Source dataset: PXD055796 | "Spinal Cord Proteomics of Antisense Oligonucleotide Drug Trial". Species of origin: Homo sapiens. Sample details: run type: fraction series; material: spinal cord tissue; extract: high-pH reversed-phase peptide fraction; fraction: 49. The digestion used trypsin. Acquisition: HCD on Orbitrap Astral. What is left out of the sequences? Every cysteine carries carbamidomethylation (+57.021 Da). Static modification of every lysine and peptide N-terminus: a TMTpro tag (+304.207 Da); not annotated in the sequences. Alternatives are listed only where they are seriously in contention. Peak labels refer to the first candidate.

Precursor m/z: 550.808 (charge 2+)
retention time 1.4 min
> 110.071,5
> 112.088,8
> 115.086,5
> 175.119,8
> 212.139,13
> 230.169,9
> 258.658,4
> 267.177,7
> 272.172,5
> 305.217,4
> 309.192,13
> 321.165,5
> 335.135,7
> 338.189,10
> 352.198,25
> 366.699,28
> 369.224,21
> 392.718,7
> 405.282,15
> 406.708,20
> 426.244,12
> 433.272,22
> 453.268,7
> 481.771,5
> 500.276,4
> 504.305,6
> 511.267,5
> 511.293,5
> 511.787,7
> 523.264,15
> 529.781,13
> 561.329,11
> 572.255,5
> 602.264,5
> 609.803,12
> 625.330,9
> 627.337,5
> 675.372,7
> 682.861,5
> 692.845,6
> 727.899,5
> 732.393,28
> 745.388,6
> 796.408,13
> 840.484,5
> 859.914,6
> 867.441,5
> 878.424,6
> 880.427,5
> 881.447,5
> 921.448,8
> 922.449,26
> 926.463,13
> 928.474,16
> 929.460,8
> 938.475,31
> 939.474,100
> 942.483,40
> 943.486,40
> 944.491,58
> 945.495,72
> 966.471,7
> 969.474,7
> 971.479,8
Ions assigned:
m/z 732.393: b4
m/z 352.198: y3-NH3
m/z 433.272: b1
m/z 369.224: y3
m/z 405.282: a1
m/z 523.264: y5-NH3
m/z 426.244: y4
m/z 561.329: b2
m/z 112.088: imm. R-NH3
m/z 175.119: y1
m/z 675.372: b3
m/z 272.172: y2
Top hit: QQNGPPR, 99%
Modifications: only the fixed ones
Chemical formula: C40[13C]7H78N14[15N]2O14
Monoisotopic mass: 1099.6059 Da
Intensity explained: 20%
Bond coverage: 6 of 6
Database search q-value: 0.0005
Protein: PDZ and LIM domain protein 5 (PDLIM5, Q96HC4)
Taxon: Homo sapiens
Observed mass: 1099.601 Da